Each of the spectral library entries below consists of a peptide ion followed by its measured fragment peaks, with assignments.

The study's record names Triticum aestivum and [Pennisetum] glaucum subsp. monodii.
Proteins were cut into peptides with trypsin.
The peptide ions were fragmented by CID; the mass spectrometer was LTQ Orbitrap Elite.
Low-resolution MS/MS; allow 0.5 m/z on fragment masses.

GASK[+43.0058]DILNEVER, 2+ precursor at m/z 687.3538
304.1:14.3 y2
403.3:16.1 y3
467.1:17.6
485.3:12.9 b5-NH3
490.0:12.2
499.0:20.1
501.4:29.4
532.3:39.5 y4
537.1:18.3
550.4:15.2
554.3:23.6
563.0:16.0
565.4:26.9
572.5:13.8
573.4:17.9
575.9:12.7
577.5:15.2
579.6:23.9
580.3:25.7
582.5:17.0
589.7:13.3
593.7:22.1
595.4:18.1
597.4:14.0 b6-H2O
598.4:22.5 b6-NH3
600.1:31.2
602.2:27.7
605.3:24.7
606.4:14.6
609.5:19.9
615.5:28.9 b6
618.9:19.4
621.8:16.8
623.4:21.9 y10^2
624.4:23.8
630.4:12.7
643.8:31.8
644.7:68.7
646.4:91.7 y5
647.4:43.2 y5 iso1
651.2:26.0
652.7:34.6
655.8:33.0
657.0:83.8
660.4:16.2
710.6:19.5
711.4:14.0
713.4:23.0
725.0:28.0
728.5:16.6 b7
733.8:21.4
741.2:15.9
742.8:12.7
746.4:13.1
755.3:13.2
759.5:100.0 y6
760.5:33.0 y6 iso1
872.6:40.0 y7
873.6:16.9 y7 iso1
909.4:16.8
929.6:18.3
930.5:13.0
987.6:47.8 y8
988.6:17.8 y8 iso1
Probability correct: 90%